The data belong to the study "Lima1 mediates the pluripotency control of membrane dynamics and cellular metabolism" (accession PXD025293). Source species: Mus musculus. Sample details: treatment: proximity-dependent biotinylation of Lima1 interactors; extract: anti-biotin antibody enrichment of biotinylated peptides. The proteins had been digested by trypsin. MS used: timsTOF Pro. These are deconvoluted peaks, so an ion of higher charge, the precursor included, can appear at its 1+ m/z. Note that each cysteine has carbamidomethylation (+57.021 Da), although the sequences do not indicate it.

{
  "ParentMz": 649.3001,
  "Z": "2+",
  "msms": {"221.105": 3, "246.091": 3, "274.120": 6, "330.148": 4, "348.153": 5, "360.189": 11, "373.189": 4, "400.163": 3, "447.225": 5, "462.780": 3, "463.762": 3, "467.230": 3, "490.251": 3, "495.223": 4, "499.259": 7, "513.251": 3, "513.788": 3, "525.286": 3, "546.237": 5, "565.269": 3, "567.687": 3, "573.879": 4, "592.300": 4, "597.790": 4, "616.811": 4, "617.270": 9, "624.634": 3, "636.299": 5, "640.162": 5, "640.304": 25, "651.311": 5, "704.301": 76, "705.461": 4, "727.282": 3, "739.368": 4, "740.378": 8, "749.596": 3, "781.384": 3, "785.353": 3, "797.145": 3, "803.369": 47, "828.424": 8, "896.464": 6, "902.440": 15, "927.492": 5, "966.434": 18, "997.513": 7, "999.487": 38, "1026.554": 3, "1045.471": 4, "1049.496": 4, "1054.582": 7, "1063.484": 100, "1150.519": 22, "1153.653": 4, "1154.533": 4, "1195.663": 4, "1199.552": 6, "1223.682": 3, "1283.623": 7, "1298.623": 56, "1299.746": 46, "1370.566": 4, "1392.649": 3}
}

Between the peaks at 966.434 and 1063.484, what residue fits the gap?
The difference is 97.050, which corresponds to proline (P), residue mass 97.053.

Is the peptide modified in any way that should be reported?
Yes, list oxidation on M9.

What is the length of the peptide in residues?
Peptide length = 11 residues.

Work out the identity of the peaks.
y4 546.237
y5 617.270
y6 704.301
y7 803.369
y8 966.434
y9 1063.484
y10 1150.519
b4 495.223
y6-64 640.304
y7-64 739.368
y7-18 785.353
y8-64 902.440
y9-64 999.487
y9-18 1045.471
a4 467.230
internal SPY 348.153
internal PYV 360.189
internal SPYV 447.225

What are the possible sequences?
{"FSPYVSADM(+15.99)HK": "99%"}